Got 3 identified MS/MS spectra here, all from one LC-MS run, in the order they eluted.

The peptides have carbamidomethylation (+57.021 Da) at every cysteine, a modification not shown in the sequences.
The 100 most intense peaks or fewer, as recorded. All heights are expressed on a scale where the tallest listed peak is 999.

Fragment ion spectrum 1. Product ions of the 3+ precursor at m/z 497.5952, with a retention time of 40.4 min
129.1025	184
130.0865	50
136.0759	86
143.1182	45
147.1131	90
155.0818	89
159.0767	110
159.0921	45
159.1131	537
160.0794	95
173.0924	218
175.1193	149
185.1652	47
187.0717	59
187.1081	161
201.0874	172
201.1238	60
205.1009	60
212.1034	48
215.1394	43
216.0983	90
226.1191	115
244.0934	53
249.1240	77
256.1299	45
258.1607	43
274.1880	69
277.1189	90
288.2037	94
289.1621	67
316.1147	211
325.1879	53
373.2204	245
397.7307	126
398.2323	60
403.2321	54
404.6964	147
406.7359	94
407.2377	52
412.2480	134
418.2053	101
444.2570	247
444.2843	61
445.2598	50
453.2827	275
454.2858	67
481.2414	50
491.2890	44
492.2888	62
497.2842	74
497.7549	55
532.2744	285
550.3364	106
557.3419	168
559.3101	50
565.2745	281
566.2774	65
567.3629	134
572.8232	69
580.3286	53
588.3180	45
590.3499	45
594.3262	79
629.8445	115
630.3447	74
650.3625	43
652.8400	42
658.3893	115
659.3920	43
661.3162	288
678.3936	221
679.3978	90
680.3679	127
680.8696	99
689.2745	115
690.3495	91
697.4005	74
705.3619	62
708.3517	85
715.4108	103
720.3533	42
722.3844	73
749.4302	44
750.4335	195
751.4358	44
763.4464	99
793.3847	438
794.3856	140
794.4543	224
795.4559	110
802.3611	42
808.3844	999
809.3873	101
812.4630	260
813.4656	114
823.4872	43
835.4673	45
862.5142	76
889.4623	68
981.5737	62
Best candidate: MTNYDIEHVIKK
ID confidence: high, 90%
Competing matches: none
Chemical formula: C66H107N17O20S; Theoretical neutral mass: 1489.7599 Da
Peaks accounted for: y1 (147.1131) | y8 (981.5737) | y8^2 (491.2890) | y9^2 (572.8232) | y10^2 (629.8445) | y11^2 (680.3679) | y1-H2O (129.1025) | y1-NH3 (130.0865) | a2 (205.1009) | imm(Y) (136.0759) | y10^2 M+1 (630.3447) | y11^2 M+1 (680.8696)
Looks chimeric with: KPNLPQPGTLAPTR, charge 3, m/z 497.29; its peaks: y1 (175.1193) | y3 (373.2204) | y4 (444.2570) | b4 (453.2827) | b5 (550.3364) | y5 (557.3419) | y6 (658.3893) | b6 (678.3936) | y7 (715.4108) | y8 (812.4630)

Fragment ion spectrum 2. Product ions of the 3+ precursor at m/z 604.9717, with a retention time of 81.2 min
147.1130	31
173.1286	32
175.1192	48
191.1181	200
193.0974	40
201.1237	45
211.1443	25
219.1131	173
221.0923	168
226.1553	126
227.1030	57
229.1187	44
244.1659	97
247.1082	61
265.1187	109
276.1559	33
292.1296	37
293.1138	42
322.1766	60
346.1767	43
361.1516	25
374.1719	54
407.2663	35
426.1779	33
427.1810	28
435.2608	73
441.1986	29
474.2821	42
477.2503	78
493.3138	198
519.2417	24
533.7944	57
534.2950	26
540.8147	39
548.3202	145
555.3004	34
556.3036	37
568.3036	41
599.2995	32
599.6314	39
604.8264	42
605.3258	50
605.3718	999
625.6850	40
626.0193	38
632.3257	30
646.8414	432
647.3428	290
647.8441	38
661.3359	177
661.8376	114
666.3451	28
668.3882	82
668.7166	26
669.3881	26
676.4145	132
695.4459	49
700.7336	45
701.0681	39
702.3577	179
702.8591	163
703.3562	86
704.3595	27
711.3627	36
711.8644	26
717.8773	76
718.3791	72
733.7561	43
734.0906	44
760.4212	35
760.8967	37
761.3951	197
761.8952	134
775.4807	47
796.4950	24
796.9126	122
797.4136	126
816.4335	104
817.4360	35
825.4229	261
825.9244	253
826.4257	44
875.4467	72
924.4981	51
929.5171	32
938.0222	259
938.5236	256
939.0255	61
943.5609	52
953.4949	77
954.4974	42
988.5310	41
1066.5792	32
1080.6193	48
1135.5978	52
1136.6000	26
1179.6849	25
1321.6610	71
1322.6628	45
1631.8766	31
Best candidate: YGASIGEFLDKLNEEK
ID confidence: very high, 99%
Competing matches: none
Chemical formula: C81H125N19O28; Theoretical neutral mass: 1811.8941 Da
Peaks accounted for: y1 (147.1130) | y2 (276.1559) | y4 (519.2417) | y5 (632.3257) | y6 (760.4212) | y7 (875.4467) | y8 (988.5310) | y9 (1135.5978) | y9^2 (568.3036) | y11 (1321.6610) | y11^2 (661.3359) | y12^2 (717.8773) | y13^2 (761.3951) | y14^2 (796.9126) | y15^2 (825.4229) | b2 (221.0923) | b3 (292.1296) | b4-H2O (361.1516) | a2 (193.0974) | precursor-NH3^3 (599.2995) | precursor-NH3^3 M+1 (599.6314) | y11^2 M+1 (661.8376) | y12^2 M+1 (718.3791) | y13^2 M+1 (761.8952) | y14^2 M+1 (797.4136) | y15^2 M+1 (825.9244) | y15^2 M+2 (826.4257) | y9 M+1 (1136.6000) | y11 M+1 (1322.6628)
Looks chimeric with: AFVPKPEVDVGVVHFTPLIQPK, charge 4, m/z 605.10; its peaks: b2 (219.1131) | y2 (244.1659) | y6 (695.4459) | y7 (796.4950) | y8 (943.5609) | y9 (1080.6193) | y10 (1179.6849)

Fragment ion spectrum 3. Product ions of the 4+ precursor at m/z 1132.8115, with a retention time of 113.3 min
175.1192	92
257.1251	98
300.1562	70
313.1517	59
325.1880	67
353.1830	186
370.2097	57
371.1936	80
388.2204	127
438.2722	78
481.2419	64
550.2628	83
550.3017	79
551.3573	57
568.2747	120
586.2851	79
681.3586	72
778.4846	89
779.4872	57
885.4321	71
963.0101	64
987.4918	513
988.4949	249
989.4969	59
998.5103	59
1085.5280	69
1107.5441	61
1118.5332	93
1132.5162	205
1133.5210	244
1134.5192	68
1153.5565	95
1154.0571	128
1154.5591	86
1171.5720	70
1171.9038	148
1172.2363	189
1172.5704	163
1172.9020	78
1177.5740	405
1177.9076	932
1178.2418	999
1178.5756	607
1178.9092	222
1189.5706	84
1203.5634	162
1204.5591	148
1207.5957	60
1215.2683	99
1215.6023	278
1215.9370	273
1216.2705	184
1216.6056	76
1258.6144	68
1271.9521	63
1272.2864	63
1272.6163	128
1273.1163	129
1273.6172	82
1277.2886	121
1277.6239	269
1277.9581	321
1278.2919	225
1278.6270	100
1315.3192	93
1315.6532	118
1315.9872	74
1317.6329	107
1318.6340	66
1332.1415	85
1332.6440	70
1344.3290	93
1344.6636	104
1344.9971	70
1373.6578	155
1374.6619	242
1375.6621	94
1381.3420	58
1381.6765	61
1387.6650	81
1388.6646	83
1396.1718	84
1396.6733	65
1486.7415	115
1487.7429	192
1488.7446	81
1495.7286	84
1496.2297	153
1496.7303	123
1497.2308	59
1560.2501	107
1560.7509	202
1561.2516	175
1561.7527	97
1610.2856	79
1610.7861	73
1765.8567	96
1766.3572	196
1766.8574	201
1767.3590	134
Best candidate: ELQQSLGELPNTVESLQEQVHSLLSQDHAQAMPPQDFLDR
ID confidence: very high, 99%
Competing matches: none
Chemical formula: C194H307N55O68S; Theoretical neutral mass: 4527.1976 Da
Peaks accounted for: y1 (175.1192) | y4 (550.3017) | y8 (987.4918) | y9 (1118.5332) | y10 (1189.5706) | y11 (1317.6329) | y12 (1388.6646) | y20^2 (1153.5565) | y26^2 (1495.7286) | y27^2 (1560.2501) | y31^2 (1765.8567) | y31^3 (1177.5740) | y32^3 (1215.2683) | y34^3 (1277.2886) | b3 (371.1936) | b5 (586.2851) | b8 (885.4321) | b9 (998.5103) | y22-NH3^2 (1258.6144) | b3-H2O (353.1830) | b4-H2O (481.2419) | b5-H2O (568.2747) | b6-H2O (681.3586) | b22-NH3^2 (1215.6023) | QQ internal (257.1251) | LGE internal (300.1562) | PNT internal (313.1517) | LPN internal (325.1880) | LQQ internal (370.2097) | y8 M+1 (988.4949) | y8 M+2 (989.4969) | y20^2 M+1 (1154.0571) | y20^2 M+2 (1154.5591) | y31^3 M+1 (1177.9076) | y31^3 M+2 (1178.2418) | y31^3 M+3 (1178.5756) | y34^3 M+1 (1277.6239) | y34^3 M+2 (1277.9581) | y34^3 M+3 (1278.2919) | y11 M+1 (1318.6340) | y26^2 M+1 (1496.2297) | y26^2 M+2 (1496.7303) | y26^2 M+3 (1497.2308) | y27^2 M+1 (1560.7509) | y27^2 M+2 (1561.2516) | y27^2 M+3 (1561.7527) | y31^2 M+1 (1766.3572) | y31^2 M+2 (1766.8574) | y31^2 M+3 (1767.3590)
Looks chimeric with: LNLPINIIGLAPLCENMPSGK, charge 2, m/z 1132.62; its peaks: y4 (388.2204) | b4 (438.2722) | b5 (551.3573) | b7 (778.4846) | y10 (1132.5162) | y13 (1373.6578) | y14 (1486.7415)

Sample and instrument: Species of origin: Cricetulus griseus. Cells treated briefly with cycloheximide, pelleted, RIPA lysis with sonication, semi-automated SP3 tryptic digestion; nano-LC C18 (50 cm PepMap) 140 min gradient, Orbitrap Eclipse positive-mode DDA with HCD, Orbitrap MS2. Sample details: strain: CHO-K1GS (non-antibody producing); material: cell pellet; medium: CD FortiCHO with 4 mM L-glutamine; treatment: cycloheximide before harvest; dose: 100 µg/ml for 5 min; time: 96 h (exponential phase). Peptides were produced with trypsin as the protease. The instrument in this experiment was Orbitrap Eclipse; ions were fragmented by HCD.